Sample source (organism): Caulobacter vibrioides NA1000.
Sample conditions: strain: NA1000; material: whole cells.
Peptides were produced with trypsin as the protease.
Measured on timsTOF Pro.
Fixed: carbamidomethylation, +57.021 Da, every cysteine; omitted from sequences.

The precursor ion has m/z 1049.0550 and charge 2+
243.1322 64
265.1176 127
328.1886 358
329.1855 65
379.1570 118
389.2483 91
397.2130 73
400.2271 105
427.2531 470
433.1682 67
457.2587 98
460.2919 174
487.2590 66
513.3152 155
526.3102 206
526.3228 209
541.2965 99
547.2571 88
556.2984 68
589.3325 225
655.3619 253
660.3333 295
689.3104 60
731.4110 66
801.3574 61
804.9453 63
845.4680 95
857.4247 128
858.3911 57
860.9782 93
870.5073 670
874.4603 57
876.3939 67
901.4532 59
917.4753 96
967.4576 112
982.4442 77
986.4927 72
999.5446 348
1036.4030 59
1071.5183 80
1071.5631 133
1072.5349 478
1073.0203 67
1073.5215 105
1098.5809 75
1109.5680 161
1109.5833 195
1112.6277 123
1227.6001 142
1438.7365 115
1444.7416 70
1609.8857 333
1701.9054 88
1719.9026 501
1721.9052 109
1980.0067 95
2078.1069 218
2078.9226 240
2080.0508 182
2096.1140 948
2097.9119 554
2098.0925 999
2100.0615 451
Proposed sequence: VEVVVEDSQLEPALEAITR
Match probability: 99%
PTMs: none; Explained intensity: 29%; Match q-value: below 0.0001; Taxon: Caulobacter vibrioides; Neutral mass: 2096.095 Da; Order not fixed by the main ion series: V1-V3, D7-S8, P12-L14, I17-R19
Peaks accounted for:
mz,ion
389.25,y3+
460.29,y4+
589.33,y5+
870.51,y8+
999.54,y9+
1112.63,y10+
328.19,b3+
427.25,b4+
526.32,b5+
655.36,b6+
857.42,b8+
1098.58,b10+
1227.60,b11+
1980.01,y18-H2O+
967.46,b9-H2O+